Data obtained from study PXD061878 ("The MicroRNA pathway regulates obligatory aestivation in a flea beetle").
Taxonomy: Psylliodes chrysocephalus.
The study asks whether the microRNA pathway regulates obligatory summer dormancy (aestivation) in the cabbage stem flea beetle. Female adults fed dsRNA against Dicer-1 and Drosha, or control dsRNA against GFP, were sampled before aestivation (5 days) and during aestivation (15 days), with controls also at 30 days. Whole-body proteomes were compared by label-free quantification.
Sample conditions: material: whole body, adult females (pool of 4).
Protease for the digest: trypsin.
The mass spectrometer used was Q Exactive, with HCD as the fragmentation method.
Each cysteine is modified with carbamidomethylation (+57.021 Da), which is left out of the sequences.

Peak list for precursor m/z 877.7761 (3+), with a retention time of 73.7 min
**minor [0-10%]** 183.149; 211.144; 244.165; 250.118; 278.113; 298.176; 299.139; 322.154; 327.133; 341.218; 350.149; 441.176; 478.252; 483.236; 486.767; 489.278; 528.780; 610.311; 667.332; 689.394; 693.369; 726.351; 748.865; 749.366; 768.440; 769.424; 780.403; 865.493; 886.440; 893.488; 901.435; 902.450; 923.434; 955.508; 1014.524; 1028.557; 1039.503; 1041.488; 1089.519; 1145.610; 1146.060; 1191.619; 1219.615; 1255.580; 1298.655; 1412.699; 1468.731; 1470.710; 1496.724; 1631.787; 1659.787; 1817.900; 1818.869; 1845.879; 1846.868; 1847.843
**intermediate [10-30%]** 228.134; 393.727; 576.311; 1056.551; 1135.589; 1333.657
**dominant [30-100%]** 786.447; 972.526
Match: YYRPLSLYYNYYWPLSSLNR (prob. 99%)
Mods: none | Monoisotopic mass: 2630.2958 Da | Bonds covered: 14 of 19 | Species: Psylliodes chrysocephalus | Measured neutral mass: 2630.306 Da | Order not fixed by the main ion series: P4-L5, S17-R20
Ion assignments:
183.149,int PL-CO
211.144,int PL
228.134,int LN
250.118,int YN-CO
278.113,int YN
298.176,int PLS
299.139,a2
322.154,int YW-CO
327.133,b2
350.149,int YW
393.727,y7++
441.176,int YYN
478.252,y8-NH3++
483.236,b3
486.767,y8++
489.278,y4
528.780,b8++
576.311,y5
610.311,b9++
667.332,b10++
689.394,y6
693.369,b5
748.865,b11++
749.366,b11++ M+1
768.440,y7-H2O
769.424,y7-NH3
780.403,b6
786.447,y7
865.493,a7
893.488,b7
923.434,b13++
955.508,y8-NH3
972.526,y8
1028.557,a8
1056.551,b8
1135.589,y9
1191.619,a9
1219.615,b9
1298.655,y10
1333.657,b10
1412.699,y11
1468.731,a11
1496.724,b11
1631.787,a12
1659.787,b12
1845.879,b13
1846.868,b13 M+1